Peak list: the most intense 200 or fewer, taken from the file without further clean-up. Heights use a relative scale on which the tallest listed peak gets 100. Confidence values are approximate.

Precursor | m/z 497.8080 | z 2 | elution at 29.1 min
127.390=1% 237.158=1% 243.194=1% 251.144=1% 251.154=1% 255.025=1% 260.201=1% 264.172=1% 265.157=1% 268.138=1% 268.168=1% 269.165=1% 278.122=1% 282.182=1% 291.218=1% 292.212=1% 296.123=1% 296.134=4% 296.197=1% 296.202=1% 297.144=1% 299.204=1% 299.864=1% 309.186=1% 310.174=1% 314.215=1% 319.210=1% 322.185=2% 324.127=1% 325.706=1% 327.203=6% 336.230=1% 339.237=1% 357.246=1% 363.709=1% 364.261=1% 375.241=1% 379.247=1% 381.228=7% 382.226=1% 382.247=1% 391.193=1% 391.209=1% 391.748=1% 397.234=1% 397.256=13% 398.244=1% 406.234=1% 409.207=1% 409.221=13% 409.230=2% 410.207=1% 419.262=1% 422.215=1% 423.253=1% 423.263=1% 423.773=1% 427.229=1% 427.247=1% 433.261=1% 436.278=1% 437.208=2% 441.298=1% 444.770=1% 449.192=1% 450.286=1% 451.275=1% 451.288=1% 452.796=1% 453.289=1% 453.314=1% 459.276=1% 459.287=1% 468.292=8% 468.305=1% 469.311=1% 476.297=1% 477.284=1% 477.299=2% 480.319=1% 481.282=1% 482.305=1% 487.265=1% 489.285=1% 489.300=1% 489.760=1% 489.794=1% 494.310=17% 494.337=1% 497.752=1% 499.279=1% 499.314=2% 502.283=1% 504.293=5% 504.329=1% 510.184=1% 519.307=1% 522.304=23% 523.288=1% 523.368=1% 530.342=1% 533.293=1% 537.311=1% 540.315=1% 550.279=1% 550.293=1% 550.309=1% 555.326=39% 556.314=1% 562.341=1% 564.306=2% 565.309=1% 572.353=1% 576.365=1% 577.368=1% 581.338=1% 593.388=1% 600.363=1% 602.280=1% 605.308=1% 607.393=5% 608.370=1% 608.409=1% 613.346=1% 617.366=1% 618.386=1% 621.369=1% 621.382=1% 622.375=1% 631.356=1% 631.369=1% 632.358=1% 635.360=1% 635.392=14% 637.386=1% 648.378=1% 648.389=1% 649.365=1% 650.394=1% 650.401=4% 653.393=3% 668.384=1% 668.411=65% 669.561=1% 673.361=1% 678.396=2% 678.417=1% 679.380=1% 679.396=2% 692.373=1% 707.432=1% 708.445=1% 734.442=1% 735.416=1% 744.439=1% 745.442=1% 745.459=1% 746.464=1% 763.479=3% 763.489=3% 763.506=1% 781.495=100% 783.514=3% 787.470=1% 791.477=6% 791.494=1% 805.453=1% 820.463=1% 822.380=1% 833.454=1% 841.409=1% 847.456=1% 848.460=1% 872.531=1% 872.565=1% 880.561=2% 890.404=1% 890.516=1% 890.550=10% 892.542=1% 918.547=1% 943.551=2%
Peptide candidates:
#1 NVLLSAHLK - 0.99
Modified residues: none
Monoisotopic mass: 993.5971 Da
Precursor error: +4.4 ppm
Observed mass: 993.601 Da
Peak labels: 260.20: y2; 296.13: SAH internal; 299.20: a3; 310.17: b3-NH3; 322.19: AHL internal; 325.71: y6-H2O(2+); 327.20: b3; 379.25: y3-H2O; 382.25: y7-H2O(2+); 397.26: y3; 409.22: LSAH internal; 423.26: b4-NH3; 468.29: y4; 537.31: y5-H2O; 555.33: y5; 650.40: y6-H2O; 668.41: y6; 735.42: b7; 763.48: y7-H2O; 781.50: y7; 880.56: y8

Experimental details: The specimen is from Chryseobacterium nematophagum. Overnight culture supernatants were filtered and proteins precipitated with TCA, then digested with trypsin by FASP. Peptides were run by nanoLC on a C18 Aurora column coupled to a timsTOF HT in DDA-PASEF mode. Sample details: material: culture supernatant (secreted proteins); genotype: wild type; time: overnight culture; extract: TCA precipitation. The sample was digested using trypsin. Analysis was carried out on timsTOF HT.